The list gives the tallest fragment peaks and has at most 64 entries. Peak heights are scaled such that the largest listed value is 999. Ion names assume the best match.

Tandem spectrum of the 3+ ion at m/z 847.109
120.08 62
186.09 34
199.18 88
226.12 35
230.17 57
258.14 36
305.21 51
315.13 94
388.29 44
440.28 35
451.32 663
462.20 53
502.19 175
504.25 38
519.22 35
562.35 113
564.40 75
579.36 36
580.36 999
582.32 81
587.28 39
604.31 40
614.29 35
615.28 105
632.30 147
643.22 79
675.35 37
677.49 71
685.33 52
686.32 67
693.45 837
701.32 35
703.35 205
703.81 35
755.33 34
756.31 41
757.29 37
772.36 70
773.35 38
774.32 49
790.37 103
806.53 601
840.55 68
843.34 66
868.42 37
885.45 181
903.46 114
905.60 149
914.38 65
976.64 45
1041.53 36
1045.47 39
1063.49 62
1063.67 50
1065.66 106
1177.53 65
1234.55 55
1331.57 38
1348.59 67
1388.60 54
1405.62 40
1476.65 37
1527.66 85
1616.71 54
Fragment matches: 580.36 (y2+), 693.45 (y3+), 451.32 (y1+), 806.53 (y4+), 703.35 (b7+), 885.45 (b9-H2O+), 502.19 (b5-NH3+), 905.60 (y5+), 632.30 (b6+), 903.46 (b9+), 562.35 (y2-H2O+), 615.28 (b6-NH3+), 790.37 (b8+), 315.13 (b3+), 772.36 (b8-H2O+), 1348.59 (b14+), 686.32 (b7-NH3+), 1177.53 (b11+), 1063.49 (b10+), 120.08 (Imm-F), 1234.55 (b12+), 1616.71 (b18-H2O+), 1388.60 (b15-NH3+), 462.20 (b4+), 685.33 (b7-H2O+), 305.21 (intact tag), 1063.67 (y7+), 976.64 (y6+), 1405.62 (b15+), 604.31 (a6+), 1045.47 (b10-H2O+), 773.35 (b8-NH3+), 1331.57 (b14-NH3+), 1476.65 (b16+), 675.35 (a7+), 258.14 (internal-SAV), 519.22 (b5+), 614.29 (b6-H2O+), 186.09 (b2+)
Top hit: QGEFGLASIC(+57.02)NGGGGASAVLIEK(+304.21) (99%)
Modified residues: carbamidomethylation on C10 and a TMTpro tag on K23
Theoretical neutral mass: 2538.3073 Da
Bonds covered: 20 of 22
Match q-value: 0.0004
From protein: Acetyl-CoA acetyltransferase, mitochondrial (Acat1, P17764)
Organism: Rattus norvegicus
Precursor neutral mass: 2538.305 Da

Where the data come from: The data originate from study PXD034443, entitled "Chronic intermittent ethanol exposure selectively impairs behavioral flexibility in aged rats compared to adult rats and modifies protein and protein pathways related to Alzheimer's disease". organism=Rattus norvegicus. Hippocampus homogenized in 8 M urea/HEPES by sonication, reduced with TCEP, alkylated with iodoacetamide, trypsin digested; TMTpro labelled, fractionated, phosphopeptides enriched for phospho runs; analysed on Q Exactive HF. Sample conditions: material: hippocampus; time: young adult (8 weeks old at start); tmt mix: ethanol gavage and water gavage rats; fraction: 22. Digestion: trypsin. Mass spectrometer used: Q Exactive HF.